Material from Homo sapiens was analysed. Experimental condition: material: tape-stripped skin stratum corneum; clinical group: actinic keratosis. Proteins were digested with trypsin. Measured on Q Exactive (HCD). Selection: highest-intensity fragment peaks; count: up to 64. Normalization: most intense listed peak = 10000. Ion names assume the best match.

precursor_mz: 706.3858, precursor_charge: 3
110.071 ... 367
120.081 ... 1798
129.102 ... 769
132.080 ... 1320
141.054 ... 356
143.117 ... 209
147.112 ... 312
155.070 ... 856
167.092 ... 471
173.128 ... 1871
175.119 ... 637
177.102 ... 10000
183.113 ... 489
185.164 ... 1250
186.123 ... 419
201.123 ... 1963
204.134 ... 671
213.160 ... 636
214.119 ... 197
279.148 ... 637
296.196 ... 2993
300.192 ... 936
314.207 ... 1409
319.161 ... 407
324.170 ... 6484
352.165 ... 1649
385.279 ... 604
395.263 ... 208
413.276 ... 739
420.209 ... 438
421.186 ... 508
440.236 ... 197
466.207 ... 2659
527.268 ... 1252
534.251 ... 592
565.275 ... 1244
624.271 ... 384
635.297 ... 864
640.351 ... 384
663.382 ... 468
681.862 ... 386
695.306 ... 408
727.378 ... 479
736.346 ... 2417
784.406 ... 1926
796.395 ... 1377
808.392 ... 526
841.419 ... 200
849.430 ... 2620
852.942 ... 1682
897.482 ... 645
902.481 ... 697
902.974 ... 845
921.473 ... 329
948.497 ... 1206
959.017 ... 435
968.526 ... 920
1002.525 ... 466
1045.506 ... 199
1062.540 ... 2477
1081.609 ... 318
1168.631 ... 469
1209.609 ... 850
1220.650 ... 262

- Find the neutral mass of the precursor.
  2116.136 Da, found by subtracting 1.00728 from the m/z and multiplying the difference by 3.

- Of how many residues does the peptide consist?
  Its length is 21 residues.

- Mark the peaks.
  175.119 is y1, 440.236 is y4, 527.268 is y5, 640.351 is y6, 727.378 is y7, 784.406 is y8, 897.482 is y9, 968.526 is y10, 1081.609 is y11, 1168.631 is y12, 681.862 is y13²⁺, 796.395 is y16²⁺, 852.942 is y17²⁺, 902.481 is y18²⁺, 959.017 is y19²⁺, 1002.525 is y20²⁺, 201.123 is b2, 314.207 is b3, 413.276 is b4, 183.113 is b2-H2O, 296.196 is b3-H2O, 395.263 is b4-H2O, 173.128 is a2, 385.279 is a4, 300.192 is int. SLV, 110.071 is immonium H

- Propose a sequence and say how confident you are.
  ISLVLGGDH(cam)SLAIGSISGHAR
Estimated probability: 0.90
Lower-ranked matches: -

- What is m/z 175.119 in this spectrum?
  For m/z 175.119, the assignment is y1: the last residue (R), charge 1+.

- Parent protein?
  Arginase-1 (ARG1, P05089), residues 93 to 113.

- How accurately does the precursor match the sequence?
  theoretical_mz=706.3869; error=-1.6 ppm.